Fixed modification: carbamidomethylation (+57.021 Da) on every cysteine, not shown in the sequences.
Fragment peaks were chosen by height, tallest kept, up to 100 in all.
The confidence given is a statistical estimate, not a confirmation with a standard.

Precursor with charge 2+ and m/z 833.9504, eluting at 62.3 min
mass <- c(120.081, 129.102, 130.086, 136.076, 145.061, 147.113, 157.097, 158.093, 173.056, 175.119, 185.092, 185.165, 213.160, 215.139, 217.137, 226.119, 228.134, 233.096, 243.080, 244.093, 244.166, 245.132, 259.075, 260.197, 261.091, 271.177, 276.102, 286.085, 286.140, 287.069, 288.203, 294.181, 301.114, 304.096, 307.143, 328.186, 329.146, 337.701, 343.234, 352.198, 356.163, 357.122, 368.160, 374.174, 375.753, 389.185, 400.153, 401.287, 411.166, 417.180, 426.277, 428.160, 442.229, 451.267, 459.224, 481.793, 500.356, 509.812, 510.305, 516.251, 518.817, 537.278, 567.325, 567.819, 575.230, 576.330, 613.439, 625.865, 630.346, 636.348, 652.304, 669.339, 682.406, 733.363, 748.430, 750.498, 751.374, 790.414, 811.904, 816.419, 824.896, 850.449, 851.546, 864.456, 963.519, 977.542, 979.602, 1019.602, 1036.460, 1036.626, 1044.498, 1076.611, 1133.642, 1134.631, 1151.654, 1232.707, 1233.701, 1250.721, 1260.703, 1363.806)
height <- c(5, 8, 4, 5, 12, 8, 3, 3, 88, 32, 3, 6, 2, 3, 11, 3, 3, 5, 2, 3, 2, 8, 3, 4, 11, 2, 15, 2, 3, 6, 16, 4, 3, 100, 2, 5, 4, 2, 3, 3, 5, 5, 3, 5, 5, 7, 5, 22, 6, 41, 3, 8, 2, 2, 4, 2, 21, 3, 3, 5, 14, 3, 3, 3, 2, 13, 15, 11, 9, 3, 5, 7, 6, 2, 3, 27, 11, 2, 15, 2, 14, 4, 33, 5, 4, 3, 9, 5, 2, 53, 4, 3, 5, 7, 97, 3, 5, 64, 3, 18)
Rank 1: (carb)-EMLVDGQTHLVLIR [very strong, 99%]
Mods: carbamylation on the N-terminus; Monoisotopic mass: 1665.8872 Da; Precursor error: -0.6 ppm; Matched intensity: 77%; Bond coverage: 13 of 13; Source protein: Arf-GAP with GTPase, ANK repeat and PH domain-containing protein 2 (AGAP2, Q99490); Position in protein: 445-458; Species: Homo sapiens; Observed mass: 1665.886 Da
Peak identities: y1 (175.12), y2 (288.20), y3 (401.29), y4 (500.36), y5 (613.44), y6 (750.50), y7 (851.55), y7^2 (426.28), y8 (979.60), y9 (1036.63), y9^2 (518.82), y10 (1151.65), y10^2 (576.33), y11 (1250.72), y11^2 (625.87), y12 (1363.81), y12^2 (682.41), b1 (173.06), b2 (304.10), b3 (417.18), b4 (516.25), y1-NH3 (158.09), y2-NH3 (271.18), y8-NH3^2 (481.79), y9-NH3 (1019.60), y9-H2O^2 (509.81), y9-NH3^2 (510.31), y10-H2O (1133.64), y10-NH3 (1134.63), y10-H2O^2 (567.33), y10-NH3^2 (567.82), y11-H2O (1232.71), y11-NH3 (1233.70), b2-H2O (286.09), b9-H2O (1036.46), a1 (145.06), a2 (276.10), a3 (389.19), int LV-CO (185.17), int LV (213.16), int ML-CO (217.14), int ML (245.13), int DGQ (301.11), int LVD (328.19), int THL (352.20), int THLV (451.27), int MLVD (459.22)

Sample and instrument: Species: Homo sapiens. The sample: clinical group: histologically normal; time: adult; material: CD4+ T cells; extract: basic reversed-phase peptide fractionation; method: basic reversed-phase fractionation, LTQ Orbitrap Elite; fraction: 21. enzyme=trypsin. The spectra were recorded with HCD fragmentation.